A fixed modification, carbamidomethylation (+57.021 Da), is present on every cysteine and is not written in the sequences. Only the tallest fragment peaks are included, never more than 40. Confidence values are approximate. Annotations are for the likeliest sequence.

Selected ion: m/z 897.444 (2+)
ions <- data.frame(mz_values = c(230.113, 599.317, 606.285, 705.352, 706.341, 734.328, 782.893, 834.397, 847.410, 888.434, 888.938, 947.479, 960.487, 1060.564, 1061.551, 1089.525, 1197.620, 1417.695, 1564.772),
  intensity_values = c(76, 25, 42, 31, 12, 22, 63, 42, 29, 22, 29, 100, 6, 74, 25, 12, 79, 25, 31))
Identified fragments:
ion	m/z
y8	947.479
y10	1197.620
b2	230.113
y9	1060.564
y13²⁺	782.893
y5	606.285
y7	834.397
y6	705.352
y13	1564.772
b7	847.410
precursor-NH3²⁺	888.938
y10²⁺	599.317
y12	1417.695
b6	734.328
precursor-H2O²⁺	888.434
b9	1089.525
b8	960.487
Top candidate: TQFGYHLLEVTSRQD [almost certain, 99%]
Calculated mass: 1792.8744 Da
Intensity explained: 95%
Bond coverage: 8 of 14
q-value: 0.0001
Taxon: Pseudomonas putida
Neutral mass: 1792.873 Da

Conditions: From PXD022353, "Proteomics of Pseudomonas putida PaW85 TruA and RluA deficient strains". Origin (species): Pseudomonas putida KT2440. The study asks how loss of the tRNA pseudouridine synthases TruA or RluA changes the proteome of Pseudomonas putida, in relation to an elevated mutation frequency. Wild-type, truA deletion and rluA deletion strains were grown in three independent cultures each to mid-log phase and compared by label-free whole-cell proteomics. Sample details: strain: PaW85 (KT2440 isogenic); material: whole cells; genotype: truA deletion; medium: M9 glucose + casamino acids; time: mid-log phase. Enzymatic digestion was performed using trypsin. The data come from LTQ Orbitrap XL.